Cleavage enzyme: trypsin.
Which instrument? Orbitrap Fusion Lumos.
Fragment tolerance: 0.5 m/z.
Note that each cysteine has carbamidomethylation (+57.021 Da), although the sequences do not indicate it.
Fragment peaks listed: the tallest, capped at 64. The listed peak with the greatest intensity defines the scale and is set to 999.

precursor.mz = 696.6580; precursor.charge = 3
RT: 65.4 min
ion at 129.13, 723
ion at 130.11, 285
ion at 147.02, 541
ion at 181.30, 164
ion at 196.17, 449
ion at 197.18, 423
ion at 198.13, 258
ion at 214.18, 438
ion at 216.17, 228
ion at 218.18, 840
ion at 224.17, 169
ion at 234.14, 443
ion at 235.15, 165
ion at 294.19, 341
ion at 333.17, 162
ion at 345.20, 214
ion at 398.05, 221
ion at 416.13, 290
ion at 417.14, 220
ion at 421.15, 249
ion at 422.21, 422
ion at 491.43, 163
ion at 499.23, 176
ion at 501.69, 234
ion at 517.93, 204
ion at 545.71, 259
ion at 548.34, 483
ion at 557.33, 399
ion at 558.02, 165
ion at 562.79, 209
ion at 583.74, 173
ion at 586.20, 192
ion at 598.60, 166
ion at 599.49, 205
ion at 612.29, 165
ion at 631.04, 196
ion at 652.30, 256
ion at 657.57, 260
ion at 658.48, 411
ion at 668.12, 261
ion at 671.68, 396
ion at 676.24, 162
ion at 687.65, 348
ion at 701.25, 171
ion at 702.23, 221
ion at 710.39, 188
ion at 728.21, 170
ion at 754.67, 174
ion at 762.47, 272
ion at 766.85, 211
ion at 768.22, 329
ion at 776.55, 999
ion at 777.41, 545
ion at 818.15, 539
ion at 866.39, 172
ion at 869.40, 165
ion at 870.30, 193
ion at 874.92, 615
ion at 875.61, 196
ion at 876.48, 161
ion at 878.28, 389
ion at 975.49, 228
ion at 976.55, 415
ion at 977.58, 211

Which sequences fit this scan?
QINT[Phospho]PLQEHVREDDDAK [98%]

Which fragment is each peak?
776.55	y13++
218.18	y2
129.13	y1-H2O
874.92	y15-H3PO4++
147.02	y1
214.18	a2
671.68	y11++
878.28	b14++
586.20	b14+++
728.21	y12++
224.17	b2-H2O
869.40	b14-H2O++
333.17	y3

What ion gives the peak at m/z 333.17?
The ion observed at m/z 333.17 is y3. It represents the last 3 residues (DAK), charge 1+.

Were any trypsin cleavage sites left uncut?
The enzyme failed to cut after R11, giving a count of 1.

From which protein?
Protein BNI4 (BNI4, P53858), residues 440 to 456.